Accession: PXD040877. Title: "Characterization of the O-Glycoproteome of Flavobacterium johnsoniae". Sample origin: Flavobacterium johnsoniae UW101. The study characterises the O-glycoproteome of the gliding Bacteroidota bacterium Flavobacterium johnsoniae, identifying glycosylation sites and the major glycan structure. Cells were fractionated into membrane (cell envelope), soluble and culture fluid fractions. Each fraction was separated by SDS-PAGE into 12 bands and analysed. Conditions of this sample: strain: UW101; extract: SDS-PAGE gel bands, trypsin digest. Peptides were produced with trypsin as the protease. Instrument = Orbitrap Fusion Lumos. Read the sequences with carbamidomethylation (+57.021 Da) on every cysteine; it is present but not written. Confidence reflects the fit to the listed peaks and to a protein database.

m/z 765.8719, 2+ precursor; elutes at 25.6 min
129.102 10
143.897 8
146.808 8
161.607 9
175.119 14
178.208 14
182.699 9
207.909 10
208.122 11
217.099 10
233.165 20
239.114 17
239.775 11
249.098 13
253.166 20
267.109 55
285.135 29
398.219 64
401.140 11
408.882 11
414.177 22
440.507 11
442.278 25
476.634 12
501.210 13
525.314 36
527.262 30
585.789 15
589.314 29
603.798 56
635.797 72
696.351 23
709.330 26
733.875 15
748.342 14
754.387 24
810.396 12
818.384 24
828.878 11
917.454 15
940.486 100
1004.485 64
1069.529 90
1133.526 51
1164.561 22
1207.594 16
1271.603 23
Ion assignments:
175.119: y1
442.278: y4
589.314: y5
818.384: y7
917.454: y8
1004.485: y9
1133.526: y10
635.797: y11(2+)
709.330: y12(2+)
398.219: b3
527.262: b4
525.314: y5-CH4SO
754.387: y7-CH4SO
940.486: y9-CH4SO
1069.529: y10-CH4SO
603.798: y11-CH4SO(2+)
233.165: a2
733.875: precursor-CH4SO(2+)
414.177: internal FHE
501.210: internal FHES
Best hit: IFHESVNDM(+15.99)PLGR (0.99)
Chemical formula: C66H103N19O21S; Theoretical neutral mass: 1529.7297 Da; Precursor mass error: -0.3 ppm; Share of listed intensity explained: 66%; Bonds covered: 9 of 12; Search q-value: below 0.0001; Observed mass: 1529.729 Da